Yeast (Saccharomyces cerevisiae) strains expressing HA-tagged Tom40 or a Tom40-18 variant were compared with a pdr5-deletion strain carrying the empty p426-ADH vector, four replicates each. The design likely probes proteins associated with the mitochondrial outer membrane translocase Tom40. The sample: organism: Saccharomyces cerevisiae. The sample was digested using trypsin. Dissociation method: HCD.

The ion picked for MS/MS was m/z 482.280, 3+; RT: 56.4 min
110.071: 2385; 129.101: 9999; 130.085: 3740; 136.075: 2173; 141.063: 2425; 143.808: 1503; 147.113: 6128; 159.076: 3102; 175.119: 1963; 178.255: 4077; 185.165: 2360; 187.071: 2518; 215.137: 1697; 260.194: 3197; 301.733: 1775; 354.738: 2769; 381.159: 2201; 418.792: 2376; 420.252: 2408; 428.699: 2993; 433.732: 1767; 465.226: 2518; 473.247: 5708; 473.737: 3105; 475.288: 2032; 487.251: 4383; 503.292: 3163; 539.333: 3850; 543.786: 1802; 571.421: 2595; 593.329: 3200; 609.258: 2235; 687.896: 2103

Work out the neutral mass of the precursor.
Evaluating 3 × (m/z − 1.00728) gives 1443.818 Da.

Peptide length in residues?
13 residues.

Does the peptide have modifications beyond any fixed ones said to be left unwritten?
No reportable modification.

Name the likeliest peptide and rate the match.
ADGHIDKHVIVLK, very high

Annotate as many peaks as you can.
y1 (147.113), y2 (260.194), y5 (571.421), y6^2 (354.738), y7^2 (418.792), b2 (187.071), b4 (381.159), b6 (609.258), b9^2 (487.251), b10^2 (543.786), b11^2 (593.329), y1-H2O (129.101), y1-NH3 (130.085), b8-H2O^2 (428.699), a2 (159.076), H immonium (110.071)